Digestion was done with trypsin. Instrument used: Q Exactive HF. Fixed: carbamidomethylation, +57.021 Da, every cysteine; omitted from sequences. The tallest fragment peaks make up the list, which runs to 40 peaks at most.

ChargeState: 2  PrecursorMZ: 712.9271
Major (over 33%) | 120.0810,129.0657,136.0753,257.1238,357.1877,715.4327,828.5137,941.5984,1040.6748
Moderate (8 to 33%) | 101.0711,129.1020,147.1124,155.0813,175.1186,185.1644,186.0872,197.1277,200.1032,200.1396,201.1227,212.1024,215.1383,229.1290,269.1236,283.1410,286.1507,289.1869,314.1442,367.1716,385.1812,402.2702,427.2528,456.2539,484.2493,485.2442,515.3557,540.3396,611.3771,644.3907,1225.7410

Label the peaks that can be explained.
a2: 101.0711
b2: 129.0657
y1-H2O: 129.1020
y1: 147.1124
int(AGG): 186.0872
b3: 200.1032
y2-H2O: 200.1396
y2-NH3: 201.1227
a4: 229.1290
b4: 257.1238
a5: 286.1507
y3: 289.1869
b5: 314.1442
a6: 357.1877
b6-H2O: 367.1716
b6: 385.1812
y4: 402.2702
int(LLAE): 427.2528
a7: 456.2539
b7: 484.2493
y5: 515.3557
y6: 644.3907
y7: 715.4327
y8: 828.5137
y9: 941.5984
y10: 1040.6748
y13: 1225.7410

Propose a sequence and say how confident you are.
#1 GAAGGAVLLAELLAAK (prob. 99%)

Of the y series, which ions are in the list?
y1, y3, y4, y5, y6, y7, y8, y9, y10 and y13.

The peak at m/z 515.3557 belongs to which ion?
The ion at m/z 515.3557 is y5, corresponding to the last 5 residues (LLAAK), charge 1+.